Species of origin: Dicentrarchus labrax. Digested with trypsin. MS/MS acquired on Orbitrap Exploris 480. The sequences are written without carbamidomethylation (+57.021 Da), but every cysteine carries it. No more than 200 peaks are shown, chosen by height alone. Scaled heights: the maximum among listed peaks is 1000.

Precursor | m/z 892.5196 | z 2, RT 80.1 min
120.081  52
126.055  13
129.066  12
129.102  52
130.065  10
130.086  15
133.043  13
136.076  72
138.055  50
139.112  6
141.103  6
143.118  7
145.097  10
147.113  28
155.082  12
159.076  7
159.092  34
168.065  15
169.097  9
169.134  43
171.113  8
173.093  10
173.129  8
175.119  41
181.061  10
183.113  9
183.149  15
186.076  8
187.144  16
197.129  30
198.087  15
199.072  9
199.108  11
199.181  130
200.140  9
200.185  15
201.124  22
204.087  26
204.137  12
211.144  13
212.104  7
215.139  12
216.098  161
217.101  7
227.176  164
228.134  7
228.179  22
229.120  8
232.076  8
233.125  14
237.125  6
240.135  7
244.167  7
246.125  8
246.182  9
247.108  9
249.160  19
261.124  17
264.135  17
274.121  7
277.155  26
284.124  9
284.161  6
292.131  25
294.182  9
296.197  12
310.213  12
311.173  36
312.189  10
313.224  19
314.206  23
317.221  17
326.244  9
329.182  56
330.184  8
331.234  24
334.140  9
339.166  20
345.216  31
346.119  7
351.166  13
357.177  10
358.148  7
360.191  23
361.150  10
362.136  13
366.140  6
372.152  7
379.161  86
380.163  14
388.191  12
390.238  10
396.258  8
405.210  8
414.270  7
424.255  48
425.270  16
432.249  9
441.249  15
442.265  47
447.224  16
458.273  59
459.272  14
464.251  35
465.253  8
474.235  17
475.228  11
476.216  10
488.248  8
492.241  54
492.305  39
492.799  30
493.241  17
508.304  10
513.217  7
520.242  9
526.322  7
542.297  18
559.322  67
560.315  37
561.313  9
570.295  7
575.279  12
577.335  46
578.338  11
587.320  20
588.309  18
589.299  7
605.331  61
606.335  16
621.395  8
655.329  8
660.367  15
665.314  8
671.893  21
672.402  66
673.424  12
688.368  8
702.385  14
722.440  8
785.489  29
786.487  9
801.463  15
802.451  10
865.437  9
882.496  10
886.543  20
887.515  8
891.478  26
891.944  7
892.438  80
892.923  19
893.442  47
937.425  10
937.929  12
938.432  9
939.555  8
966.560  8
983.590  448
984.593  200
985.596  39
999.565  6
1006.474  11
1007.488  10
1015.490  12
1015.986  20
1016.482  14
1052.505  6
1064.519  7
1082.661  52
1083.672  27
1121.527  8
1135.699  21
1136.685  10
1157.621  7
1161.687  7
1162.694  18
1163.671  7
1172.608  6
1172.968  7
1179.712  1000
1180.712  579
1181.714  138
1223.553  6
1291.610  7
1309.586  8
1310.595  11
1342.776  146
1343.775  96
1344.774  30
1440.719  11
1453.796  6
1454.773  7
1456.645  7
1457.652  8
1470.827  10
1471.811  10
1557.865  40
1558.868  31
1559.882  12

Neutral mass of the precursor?
1783.025 Da = 2 × (m/z − 1.00728).

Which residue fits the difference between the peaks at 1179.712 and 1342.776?
A residue mass of 163.063, that of tyrosine (Y), matches the observed gap of 163.064.

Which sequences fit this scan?
1) ILSQYPVPTIITPSVR 99%

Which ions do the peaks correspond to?
136.076 imm Y, 169.134 PV-CO internal, 171.113 PT-CO internal, 173.129 LS-CO internal, 175.119 y1, 183.113 LS-H2O internal, 187.144 TI-CO internal, 197.129 PV internal, 198.087 SQ-H2O internal, 199.108 PT internal, 199.181 a2, 200.185 a2 isotope, 201.124 LS internal, 215.139 TI internal, 216.098 SQ internal, 217.101 SQ internal isotope, 227.176 b2, 228.179 b2 isotope, 261.124 YP internal, 264.135 QY-CO internal, 284.161 PSV internal, 292.131 QY internal, 294.182 PVP internal, 296.197 b3-H2O, 311.173 LSQ-H2O internal, 314.206 b3, 329.182 LSQ internal, 330.184 LSQ internal isotope, 360.191 YPV internal, 361.150 SQY-H2O internal, 379.161 SQY internal, 380.163 SQY internal isotope, 414.270 a4, 424.255 b4-H2O, 441.249 y4-NH3, 442.265 b4, 458.273 y4, 459.272 y4 isotope, 476.216 SQYP internal, 488.248 QYPV internal, 492.305 y9 2+, 526.322 PTIIT internal, 542.297 y5-NH3, 559.322 y5, 577.335 a5, 578.338 a5 isotope, 587.320 b5-H2O, 588.309 b5-NH3, 605.331 b5, 606.335 b5 isotope, 621.395 PVPTII internal, 671.893 y12 2+, 672.402 y6, 702.385 b6, 785.489 y7, 786.487 y7 isotope, 886.543 y8, 966.560 y9-NH3, 983.590 y9, 984.593 y9 isotope, 985.596 y9 2nd isotope, 1082.661 y10, 1083.672 y10 isotope, 1162.694 y11-NH3, 1179.712 y11, 1180.712 y11 isotope, 1181.714 y11 2nd isotope, 1342.776 y12, 1343.775 y12 isotope, 1344.774 y12 2nd isotope, 1453.796 y13-NH3, 1470.827 y13, 1557.865 y14, 1558.868 y14 isotope, 1559.882 y14 2nd isotope

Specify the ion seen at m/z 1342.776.
The annotation at m/z 1342.776 is y12, which stands for the last 12 residues (YPVPTIITPSVR), charge 1+.

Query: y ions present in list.
y1, y4, y5, y6, y7, y8, y9, y10, y11, y12, y13 and y14.